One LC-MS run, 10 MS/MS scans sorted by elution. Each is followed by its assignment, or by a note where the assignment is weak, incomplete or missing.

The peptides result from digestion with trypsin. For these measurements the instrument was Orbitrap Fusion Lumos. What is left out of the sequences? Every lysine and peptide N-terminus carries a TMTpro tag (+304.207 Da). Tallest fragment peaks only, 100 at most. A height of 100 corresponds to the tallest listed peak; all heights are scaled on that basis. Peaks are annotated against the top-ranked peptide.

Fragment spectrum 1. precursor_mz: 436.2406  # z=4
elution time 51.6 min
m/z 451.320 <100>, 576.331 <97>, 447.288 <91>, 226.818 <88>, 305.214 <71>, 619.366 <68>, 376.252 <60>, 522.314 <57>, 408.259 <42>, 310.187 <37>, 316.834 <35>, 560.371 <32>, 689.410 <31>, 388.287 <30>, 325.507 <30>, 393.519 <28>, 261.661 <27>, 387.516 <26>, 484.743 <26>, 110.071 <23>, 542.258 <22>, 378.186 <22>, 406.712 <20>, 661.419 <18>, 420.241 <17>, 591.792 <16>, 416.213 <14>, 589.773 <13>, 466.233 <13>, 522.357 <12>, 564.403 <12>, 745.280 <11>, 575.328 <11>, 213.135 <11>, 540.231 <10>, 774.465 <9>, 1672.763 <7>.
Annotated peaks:
y1 +K	451.320
y2 +I	564.403
y4++ +D(ca)N	416.213
y5++ +H	484.743
y6++ +D	542.258
y7++ +V	591.792
b1 +A	376.252
b2 +A	447.288
b3 +L	560.371
b5 +VD	774.465
b8++ +HD(ca)N	589.773
y3-NH3	661.419
immonium H	110.071
intact tag	305.214
Top candidate: AALVDHDNIK with a calcium ion in place of two protons (+37.947 Da); the site is not settled
Estimated probability: 90%

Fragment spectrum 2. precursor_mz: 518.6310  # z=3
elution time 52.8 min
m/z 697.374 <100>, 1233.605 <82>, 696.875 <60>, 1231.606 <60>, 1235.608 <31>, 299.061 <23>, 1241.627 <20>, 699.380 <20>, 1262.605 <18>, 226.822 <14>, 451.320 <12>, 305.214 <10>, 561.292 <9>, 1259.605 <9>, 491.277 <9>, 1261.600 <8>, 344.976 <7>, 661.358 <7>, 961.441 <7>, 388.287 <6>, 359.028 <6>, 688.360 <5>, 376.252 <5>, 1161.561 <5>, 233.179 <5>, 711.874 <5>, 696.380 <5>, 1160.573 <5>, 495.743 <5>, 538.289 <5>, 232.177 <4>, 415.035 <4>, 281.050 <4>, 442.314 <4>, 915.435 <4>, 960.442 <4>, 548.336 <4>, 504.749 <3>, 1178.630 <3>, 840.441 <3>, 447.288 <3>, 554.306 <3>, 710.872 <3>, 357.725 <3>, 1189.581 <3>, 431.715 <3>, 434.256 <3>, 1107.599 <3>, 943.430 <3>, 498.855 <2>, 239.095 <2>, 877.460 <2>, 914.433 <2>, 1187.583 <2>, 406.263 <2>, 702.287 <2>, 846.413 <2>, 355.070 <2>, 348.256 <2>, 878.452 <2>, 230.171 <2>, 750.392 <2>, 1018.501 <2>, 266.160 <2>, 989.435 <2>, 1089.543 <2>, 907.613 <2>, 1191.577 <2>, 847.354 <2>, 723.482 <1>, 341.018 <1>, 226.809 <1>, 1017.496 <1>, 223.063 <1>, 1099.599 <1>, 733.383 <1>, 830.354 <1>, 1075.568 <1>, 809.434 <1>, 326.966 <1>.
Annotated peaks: no assignments
Top candidate: unknown

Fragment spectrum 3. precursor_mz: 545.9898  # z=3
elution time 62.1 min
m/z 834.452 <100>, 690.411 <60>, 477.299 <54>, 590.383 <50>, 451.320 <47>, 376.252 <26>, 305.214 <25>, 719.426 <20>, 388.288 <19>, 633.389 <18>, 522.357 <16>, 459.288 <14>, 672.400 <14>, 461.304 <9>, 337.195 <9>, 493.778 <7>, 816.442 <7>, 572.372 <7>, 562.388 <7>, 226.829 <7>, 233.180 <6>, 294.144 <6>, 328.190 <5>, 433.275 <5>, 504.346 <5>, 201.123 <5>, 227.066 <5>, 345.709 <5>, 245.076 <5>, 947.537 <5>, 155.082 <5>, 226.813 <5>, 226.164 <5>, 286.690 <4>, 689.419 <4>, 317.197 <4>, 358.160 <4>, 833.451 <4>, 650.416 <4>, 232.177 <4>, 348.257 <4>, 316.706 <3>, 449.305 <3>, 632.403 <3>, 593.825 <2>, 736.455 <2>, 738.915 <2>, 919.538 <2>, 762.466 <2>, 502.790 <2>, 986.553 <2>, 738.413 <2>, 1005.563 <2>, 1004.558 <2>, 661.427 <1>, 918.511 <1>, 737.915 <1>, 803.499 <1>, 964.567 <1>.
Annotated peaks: no assignments
Top candidate: no peptide assigned

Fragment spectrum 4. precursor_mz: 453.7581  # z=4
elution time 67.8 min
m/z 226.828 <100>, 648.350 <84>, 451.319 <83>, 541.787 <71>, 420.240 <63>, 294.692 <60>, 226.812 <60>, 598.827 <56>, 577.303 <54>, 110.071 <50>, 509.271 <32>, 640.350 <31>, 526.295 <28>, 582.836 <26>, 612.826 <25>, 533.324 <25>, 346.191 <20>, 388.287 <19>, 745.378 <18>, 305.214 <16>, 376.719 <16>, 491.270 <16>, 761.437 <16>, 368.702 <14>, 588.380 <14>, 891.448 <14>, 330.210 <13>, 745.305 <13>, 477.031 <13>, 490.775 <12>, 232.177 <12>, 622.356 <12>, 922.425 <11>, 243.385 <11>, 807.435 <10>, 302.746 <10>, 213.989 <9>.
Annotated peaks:
y1 +K	451.319
y2 +H	588.380
y2++	294.692
y3++ +A	330.210
y6++ +LD(na)A	490.775
y7++ +A	526.295
y8++ +L	582.836
y9++ +D	640.350
b1 +D	420.240
b2 +I	533.324
b3 +D	648.350
b4 +L	761.437
immonium H	110.071
intact tag	305.214
Top candidate: DIDLALDAAHK with a sodium ion in place of a proton (+21.982 Da); the site is not settled
Estimated probability: 90%

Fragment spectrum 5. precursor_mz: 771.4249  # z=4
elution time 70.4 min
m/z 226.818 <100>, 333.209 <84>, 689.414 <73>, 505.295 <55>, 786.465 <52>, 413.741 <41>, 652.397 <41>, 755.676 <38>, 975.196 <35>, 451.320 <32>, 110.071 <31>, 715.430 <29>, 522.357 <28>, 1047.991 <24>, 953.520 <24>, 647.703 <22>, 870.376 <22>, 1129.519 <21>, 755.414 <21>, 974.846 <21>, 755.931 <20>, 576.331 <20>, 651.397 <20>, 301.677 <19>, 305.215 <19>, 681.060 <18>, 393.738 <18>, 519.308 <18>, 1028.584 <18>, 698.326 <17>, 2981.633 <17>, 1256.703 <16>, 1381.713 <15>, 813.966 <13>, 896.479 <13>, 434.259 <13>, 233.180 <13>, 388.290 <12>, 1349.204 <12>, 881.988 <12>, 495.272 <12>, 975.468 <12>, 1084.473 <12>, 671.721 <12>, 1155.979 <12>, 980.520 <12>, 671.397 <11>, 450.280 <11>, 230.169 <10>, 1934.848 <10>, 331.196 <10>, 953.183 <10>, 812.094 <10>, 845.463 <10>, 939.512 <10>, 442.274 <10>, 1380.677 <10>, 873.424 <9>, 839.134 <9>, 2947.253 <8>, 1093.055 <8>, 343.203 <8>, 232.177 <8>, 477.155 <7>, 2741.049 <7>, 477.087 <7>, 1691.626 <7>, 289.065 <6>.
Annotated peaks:
y1 +K	451.320
y2 +A	522.357
y3 +Q(deam)	651.397
y5 +NM	896.479
y9++	845.463
b1 +E	434.259
b2 +A	505.295
b4 +PL	715.430
b5 +A	786.465
b7 +IE	1028.584
b9 +LD	1256.703
b12+++ +HDK	647.703
immonium H	110.071
intact tag	305.215
Top candidate: EAPLAIELDHDKVM(ox)NMQ(deam)AK
Estimated probability: 90%
Calculated monoisotopic mass: 3081.6660 Da | Backbone bonds with an ion: 12 of 18

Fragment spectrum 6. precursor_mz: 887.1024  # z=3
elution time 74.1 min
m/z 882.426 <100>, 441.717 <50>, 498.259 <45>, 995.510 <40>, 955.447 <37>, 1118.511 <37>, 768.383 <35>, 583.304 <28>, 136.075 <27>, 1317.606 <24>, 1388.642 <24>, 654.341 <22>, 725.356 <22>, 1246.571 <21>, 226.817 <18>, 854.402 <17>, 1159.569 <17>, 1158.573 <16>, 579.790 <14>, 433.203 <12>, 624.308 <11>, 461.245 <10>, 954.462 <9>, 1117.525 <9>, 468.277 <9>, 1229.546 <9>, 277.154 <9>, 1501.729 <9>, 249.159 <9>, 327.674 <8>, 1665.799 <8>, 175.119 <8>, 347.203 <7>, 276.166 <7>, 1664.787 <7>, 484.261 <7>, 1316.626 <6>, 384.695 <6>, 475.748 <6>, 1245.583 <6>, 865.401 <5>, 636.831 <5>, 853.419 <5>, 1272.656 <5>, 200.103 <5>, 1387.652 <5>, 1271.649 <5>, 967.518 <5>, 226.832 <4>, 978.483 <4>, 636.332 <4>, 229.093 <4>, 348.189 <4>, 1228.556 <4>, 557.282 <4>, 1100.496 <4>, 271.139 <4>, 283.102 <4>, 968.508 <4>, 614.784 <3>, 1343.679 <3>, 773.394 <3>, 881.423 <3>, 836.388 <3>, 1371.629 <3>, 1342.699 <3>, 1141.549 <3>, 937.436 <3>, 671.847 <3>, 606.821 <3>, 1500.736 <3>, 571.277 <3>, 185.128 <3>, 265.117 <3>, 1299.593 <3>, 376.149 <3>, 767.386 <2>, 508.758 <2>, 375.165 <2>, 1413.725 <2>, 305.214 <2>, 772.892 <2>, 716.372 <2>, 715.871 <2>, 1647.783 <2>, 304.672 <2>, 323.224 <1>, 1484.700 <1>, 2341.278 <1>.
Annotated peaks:
y1 +R	175.119
y2 +T	276.166
y3 +A	347.203
y4 +N	461.245
y5 +Y	624.308
y6 +T	725.356
y7 +Q(deam)	854.402
y8 +T	955.447
y9 +Y	1118.511
y10 +Q	1246.571
y11 +A	1317.606
y12 +A	1388.642
y13 +L	1501.729
y14 +Y	1664.787
b1 +Y	468.277
b2 +D	583.304
b3 +A	654.341
b4 +N	768.383
b5 +N	882.426
b6 +I	995.510
b7 +Y	1158.573
b8 +L	1271.649
b9 +A	1342.699
b10 +A	1413.725
y7-H2O	836.388
y8-H2O	937.436
y9-H2O	1100.496
y10-H2O	1228.556
y10-NH3	1229.546
y10-H2O++	614.784
y11-H2O	1299.593
y13-NH3	1484.700
b3-H2O	636.332
b5-NH3	865.401
b6-NH3	978.483
b7-NH3	1141.549
a6	967.518
prec-NH3+++	881.423
internal LA	185.128
internal AQ	200.103
internal NN	229.093
internal IY-CO	249.159
internal YT	265.117
internal AAQ	271.139
internal IY	277.154
internal YLA	348.189
immonium Y	136.075
intact tag	305.214
b7 M+1	1159.569
b8 M+1	1272.656
y14 M+1	1665.799
Top candidate: YDANNIYLAAQYTQ(deam)TYNATR
Estimated probability: 85%
Close rivals: YDANNIYLAAQ(deam)YTQTYNATR - 10%
Calculated monoisotopic mass: 2658.2887 Da | Backbone bonds with an ion: 19 of 19

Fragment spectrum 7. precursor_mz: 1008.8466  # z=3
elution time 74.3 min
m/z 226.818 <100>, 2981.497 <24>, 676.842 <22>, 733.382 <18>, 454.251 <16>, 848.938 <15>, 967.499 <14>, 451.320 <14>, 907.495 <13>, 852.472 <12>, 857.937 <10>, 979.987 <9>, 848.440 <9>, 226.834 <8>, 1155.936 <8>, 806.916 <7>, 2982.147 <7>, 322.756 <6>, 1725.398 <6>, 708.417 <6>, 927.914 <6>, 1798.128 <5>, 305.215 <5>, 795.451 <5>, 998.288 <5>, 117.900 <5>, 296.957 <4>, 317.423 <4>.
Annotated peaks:
y1 +K	451.320
y3 +EQ	708.417
y4 +S	795.451
y5 +G	852.472
y6 +D	967.499
b5	907.495
b5++	454.251
b10++	676.842
b11++ +I	733.382
b12++ +F	806.916
b15++ +TMN	979.987
b13-H2O++	848.440
intact tag	305.215
b13-H2O++ M+1	848.938
Top candidate: RFSPN(deam)GSTAEIFTMNVDGSEQK
Estimated probability: 90%
Calculated monoisotopic mass: 3023.5155 Da | Backbone bonds with an ion: 10 of 21 | From protein: Component of the Tol biopolymer transport system (Bd2053, Q6MLF8)

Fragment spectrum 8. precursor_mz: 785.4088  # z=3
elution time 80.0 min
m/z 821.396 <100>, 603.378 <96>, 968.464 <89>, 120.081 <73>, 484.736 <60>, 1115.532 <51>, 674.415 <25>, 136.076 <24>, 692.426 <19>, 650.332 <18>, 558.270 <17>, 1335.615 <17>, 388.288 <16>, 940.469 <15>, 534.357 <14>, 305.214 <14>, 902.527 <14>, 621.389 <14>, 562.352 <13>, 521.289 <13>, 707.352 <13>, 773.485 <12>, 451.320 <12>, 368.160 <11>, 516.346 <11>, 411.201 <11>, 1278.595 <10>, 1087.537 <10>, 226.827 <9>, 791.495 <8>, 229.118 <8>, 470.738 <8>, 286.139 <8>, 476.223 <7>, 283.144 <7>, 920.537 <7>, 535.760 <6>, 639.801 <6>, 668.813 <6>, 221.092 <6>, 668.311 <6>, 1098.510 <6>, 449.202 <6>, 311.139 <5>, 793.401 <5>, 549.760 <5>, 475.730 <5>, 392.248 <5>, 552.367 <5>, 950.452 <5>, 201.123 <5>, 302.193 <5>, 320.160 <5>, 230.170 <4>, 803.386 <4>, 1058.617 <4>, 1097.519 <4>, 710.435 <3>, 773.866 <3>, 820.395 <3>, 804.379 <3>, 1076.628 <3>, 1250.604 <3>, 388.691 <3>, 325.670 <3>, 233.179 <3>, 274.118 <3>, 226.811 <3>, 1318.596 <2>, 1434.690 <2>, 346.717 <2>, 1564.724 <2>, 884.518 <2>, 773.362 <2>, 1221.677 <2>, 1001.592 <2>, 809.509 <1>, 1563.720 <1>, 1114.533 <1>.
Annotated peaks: no assignments
Top candidate: no reliable match

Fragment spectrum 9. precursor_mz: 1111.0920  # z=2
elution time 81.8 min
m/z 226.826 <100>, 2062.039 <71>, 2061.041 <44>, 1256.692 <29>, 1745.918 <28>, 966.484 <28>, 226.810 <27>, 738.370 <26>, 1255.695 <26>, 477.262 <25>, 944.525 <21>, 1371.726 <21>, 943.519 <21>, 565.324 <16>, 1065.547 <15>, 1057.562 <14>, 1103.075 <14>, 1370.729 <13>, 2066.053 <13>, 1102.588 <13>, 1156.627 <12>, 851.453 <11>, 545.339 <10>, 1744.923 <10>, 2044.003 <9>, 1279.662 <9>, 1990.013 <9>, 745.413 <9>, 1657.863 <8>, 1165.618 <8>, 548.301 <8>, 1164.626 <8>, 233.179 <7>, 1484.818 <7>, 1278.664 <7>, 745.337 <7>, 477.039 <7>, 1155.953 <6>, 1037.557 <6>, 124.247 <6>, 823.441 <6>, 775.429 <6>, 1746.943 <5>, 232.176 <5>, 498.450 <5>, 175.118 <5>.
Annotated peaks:
y1 +R	175.118
y5	545.339
y7 +TE	775.429
y9 +PA	943.519
y10 +N	1057.562
y11 +V	1156.627
y12 +V	1255.695
y13 +D	1370.729
y16 +AW(kyn)I	1744.923
b2 +GD	477.262
b3 +A	548.301
b4 +W(kyn)	738.370
b5 +I	851.453
b6 +D	966.484
b7 +V	1065.547
b8 +V	1164.626
b9 +N	1278.664
a7	1037.557
prec-NH3++	1102.588
y9 M+1	944.525
y12 M+1	1256.692
b9 M+1	1279.662
y13 M+1	1371.726
Top candidate: GDAW(kyn)IDVVNPATEAVISR
Estimated probability: 90%
Calculated monoisotopic mass: 2220.1711 Da | Backbone bonds with an ion: 11 of 17

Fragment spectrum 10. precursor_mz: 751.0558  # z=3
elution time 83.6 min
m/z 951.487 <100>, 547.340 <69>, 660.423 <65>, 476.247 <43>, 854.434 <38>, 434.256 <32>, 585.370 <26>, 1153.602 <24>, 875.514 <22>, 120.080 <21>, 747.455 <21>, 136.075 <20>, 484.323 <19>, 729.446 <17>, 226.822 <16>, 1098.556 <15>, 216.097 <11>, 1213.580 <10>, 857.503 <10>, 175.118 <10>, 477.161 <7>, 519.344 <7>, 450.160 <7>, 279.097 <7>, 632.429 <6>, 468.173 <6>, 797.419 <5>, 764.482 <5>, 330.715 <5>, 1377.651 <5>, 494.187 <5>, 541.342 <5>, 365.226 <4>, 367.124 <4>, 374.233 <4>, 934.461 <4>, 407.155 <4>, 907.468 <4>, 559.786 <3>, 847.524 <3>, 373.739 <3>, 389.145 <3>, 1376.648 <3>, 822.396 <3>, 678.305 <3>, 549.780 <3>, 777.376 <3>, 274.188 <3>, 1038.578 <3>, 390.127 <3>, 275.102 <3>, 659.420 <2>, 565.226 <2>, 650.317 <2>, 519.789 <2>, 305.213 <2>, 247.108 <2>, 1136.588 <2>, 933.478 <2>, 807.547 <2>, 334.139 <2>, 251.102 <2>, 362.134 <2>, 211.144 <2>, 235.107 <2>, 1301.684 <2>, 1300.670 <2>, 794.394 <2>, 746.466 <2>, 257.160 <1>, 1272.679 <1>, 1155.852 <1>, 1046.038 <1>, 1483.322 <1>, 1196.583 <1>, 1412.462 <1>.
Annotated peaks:
y1 +R	175.118
y2 +V	274.188
y4 +PI	484.323
y5 +T	585.370
y7 +D(-h2o)D	797.419
y8 +G	854.434
y9 +P	951.487
y9++	476.247
y10 +F	1098.556
y10++	549.780
y11 +D	1213.580
y12 +Y	1376.648
b1 +E	434.256
b2 +L	547.340
b3 +L	660.423
b4 +S	747.455
b5 +Q	875.514
b6 +Y	1038.578
b7 +D	1153.602
b8 +F	1300.670
y2-NH3	257.160
y9-H2O	933.478
y9-NH3	934.461
b4-H2O	729.446
b5-H2O	857.503
a2	519.344
a3	632.429
a5	847.524
a8	1272.679
internal PI	211.144
internal SQ	216.097
internal YD-CO	251.102
internal YD	279.097
internal PGD(-h2o)D	367.124
internal QYD	407.155
internal PGD(-h2o)DT	468.173
internal SQYD	494.187
internal PGD(-h2o)DTP	565.226
immonium F	120.080
immonium Y	136.075
intact tag	305.213
b8 M+1	1301.684
y12 M+1	1377.651
Top candidate: ELLSQYDFPGD(-h2o)DTPIVR
Estimated probability: 45%
Close rivals: ELLSQYDFPGDD(-h2o)TPIVR - 45%